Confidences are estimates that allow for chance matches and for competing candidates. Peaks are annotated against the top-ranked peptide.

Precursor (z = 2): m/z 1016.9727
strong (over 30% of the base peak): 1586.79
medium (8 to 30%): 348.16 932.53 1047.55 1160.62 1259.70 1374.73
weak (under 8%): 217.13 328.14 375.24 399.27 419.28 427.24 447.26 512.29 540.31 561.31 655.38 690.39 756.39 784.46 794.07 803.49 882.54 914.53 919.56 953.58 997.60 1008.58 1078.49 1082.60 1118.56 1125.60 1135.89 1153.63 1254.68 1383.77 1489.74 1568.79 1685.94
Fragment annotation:
y14: 1586.79
y10: 1160.62
y9: 1047.55
b3: 348.16
y8: 932.53
y12: 1374.73
y11: 1259.70
y13: 1489.74
b2: 217.13
y7: 803.49
y5: 561.31
y6: 690.39
y14^2: 794.07
y14-18: 1568.79
y8-18: 914.53
y3: 375.24
a4: 419.28
y15: 1685.94
b7-18: 756.39
b4: 447.26
Rank 1: TDMVPDDVLDEIESVAER
Certainty: 99%
Lower-ranked matches: nothing close
Calculated monoisotopic mass: 2031.9307 Da; Matched intensity: 81%; Bonds covered: 13 of 17; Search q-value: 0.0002

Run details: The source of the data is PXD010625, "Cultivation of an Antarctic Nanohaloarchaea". Sample conditions: run type: fraction series; organism: Candidatus Nanohaloarchaeum antarcticus with Halorubrum lacusprofundi (enrichment co-culture); material: cells (whole cell protein extract); extract: SDS-PAGE gel slice, in-gel trypsin digest; fraction: gel slice below 52 kDa. Digestion enzyme: trypsin. Instrument for these spectra: Orbitrap Fusion Lumos. Fragment m/z values are accurate only to about 0.5.